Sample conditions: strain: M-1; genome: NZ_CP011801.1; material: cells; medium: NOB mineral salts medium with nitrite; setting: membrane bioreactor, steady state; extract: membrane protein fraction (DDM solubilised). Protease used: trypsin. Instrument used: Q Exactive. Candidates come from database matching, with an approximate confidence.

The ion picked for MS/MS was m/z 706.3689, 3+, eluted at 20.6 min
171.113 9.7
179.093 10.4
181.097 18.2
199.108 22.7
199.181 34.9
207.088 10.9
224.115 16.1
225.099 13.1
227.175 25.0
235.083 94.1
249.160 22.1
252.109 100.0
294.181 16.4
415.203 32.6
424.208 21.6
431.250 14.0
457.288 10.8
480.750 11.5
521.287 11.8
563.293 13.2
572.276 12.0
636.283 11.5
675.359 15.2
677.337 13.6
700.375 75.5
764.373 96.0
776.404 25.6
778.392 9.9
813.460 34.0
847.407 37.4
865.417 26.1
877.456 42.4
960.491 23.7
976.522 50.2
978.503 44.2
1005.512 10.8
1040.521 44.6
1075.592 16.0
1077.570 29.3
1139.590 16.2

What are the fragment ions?
521.29 y4+, 764.37 y7+ +GAD, 877.46 y8+ +I, 1040.52 y9+ +Y, 1139.59 y10+ +V, 252.11 b2+ +NH, 563.29 b5+ +PTI, 677.34 b6+ +N, 778.39 b7+ +T, 865.42 b8+ +S, 978.50 b9+ +L, 1077.57 b10+ +V, 457.29 y4-CH4SO+, 700.38 y7-CH4SO+, 813.46 y8-CH4SO+, 976.52 y9-CH4SO+, 1075.59 y10-CH4SO+, 235.08 b2-NH3+, 847.41 b8-H2O+, 424.21 b8-H2O++, 960.49 b9-H2O+, 480.75 b9-H2O++, 224.12 a2+, 171.11 internal IG, 181.10 internal PT-H2O, 199.11 internal PT

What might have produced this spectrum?
NHPTINTSLVYIGADRAM(ox)K
Reliability: 0.98
Lower-ranked matches: none found

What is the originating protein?
ATP citrate lyase, alpha subunit (aclA, A0A0K2G940), residues 75 to 93.